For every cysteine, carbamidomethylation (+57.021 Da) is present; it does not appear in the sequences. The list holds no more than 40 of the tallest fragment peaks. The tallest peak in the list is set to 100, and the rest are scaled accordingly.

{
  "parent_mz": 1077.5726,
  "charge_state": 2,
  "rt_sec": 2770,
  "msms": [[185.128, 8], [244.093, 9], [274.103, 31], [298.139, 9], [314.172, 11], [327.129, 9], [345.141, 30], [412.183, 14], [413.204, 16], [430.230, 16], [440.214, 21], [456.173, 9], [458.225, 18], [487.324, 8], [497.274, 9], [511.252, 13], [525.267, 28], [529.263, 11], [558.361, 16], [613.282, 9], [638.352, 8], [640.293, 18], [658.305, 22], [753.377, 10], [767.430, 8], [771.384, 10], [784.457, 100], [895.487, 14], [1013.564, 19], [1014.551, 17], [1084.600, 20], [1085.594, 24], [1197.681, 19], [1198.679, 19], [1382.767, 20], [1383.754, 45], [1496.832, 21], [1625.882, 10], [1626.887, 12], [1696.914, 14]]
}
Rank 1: TGDALAELGQ[Deamidated]LATQPEANIIK (confidence 0.90)
Chemical formula: C93H156N24O34
Error: +4.2 ppm
Share of listed intensity explained: 86%
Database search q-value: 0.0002
Protein's organism: Flavobacterium johnsoniae
Residues the ladder does not order: T1-D3, G9-Q10, T13-Q14, P15-E16, N18-K21
What each peak is: 784.46 (y7), 1383.75 (y13), 274.10 (b3), 345.14 (b4), 525.27 (PEANI internal), 658.31 (b7), 1496.83 (y14), 440.21 (b5-H2O), 1084.60 (y10), 1198.68 (y11 isotope), 1013.56 (y9), 1197.68 (y11), 458.23 (b5), 640.29 (b7-H2O), 558.36 (y5), 430.23 (a5), 895.49 (y8-NH3), 412.18 (PEAN internal), 1696.91 (y16), 511.25 (b6-H2O), 1626.89 (y15 isotope), 529.26 (b6), 314.17 (LAE internal), 771.38 (b8), 1625.88 (y15), 753.38 (b8-H2O), 298.14 (PEA internal), 327.13 (b4-H2O), 244.09 (GDA internal), 487.32 (y4), 185.13 (AL internal), 767.43 (y7-NH3), 638.35 (PEANII internal)

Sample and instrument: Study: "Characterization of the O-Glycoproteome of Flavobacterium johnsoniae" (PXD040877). This sample is of Flavobacterium johnsoniae UW101 origin. Conditions of this sample: strain: UW101; extract: SDS-PAGE gel bands, trypsin digest. Protein digestion was performed with trypsin. Measurements were performed with Orbitrap Fusion Lumos as the instrument.